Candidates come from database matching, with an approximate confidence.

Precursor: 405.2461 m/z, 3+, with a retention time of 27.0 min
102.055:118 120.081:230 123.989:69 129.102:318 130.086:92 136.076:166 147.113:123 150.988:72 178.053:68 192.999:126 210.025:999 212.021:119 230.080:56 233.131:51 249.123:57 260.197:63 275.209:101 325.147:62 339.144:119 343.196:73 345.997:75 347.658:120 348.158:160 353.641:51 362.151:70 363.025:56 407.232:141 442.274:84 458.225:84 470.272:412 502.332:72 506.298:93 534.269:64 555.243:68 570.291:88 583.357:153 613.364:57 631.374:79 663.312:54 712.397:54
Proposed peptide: LRAEIENIKK 99%
Elemental formula: C53H96N16O16
Calculated mass: 1212.7190 Da
Protein match: Keratin, type II cytoskeletal 4 (Krt4, P07744)
Measured neutral mass: 1212.716 Da
Order taken from the database: L1-E4, N7-I8
Annotated peaks:
y1: 147.113
y2: 275.209
y4: 502.332
y5: 631.374
b4: 470.272
b5: 583.357
b6: 712.397
y1-H2O: 129.102
y1-NH3: 130.086
y5-H2O: 613.364
a4: 442.274
Imm-E: 102.055

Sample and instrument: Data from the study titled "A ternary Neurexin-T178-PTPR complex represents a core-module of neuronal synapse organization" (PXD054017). Organisms in this study: Mus musculus and Rattus norvegicus. Experimental condition: genotype: T178B knockdown (shRNA); treatment: affinity purification with anti-PTPRS; method: Q Exactive HF-X, HCD top25. The proteins were cleaved with trypsin.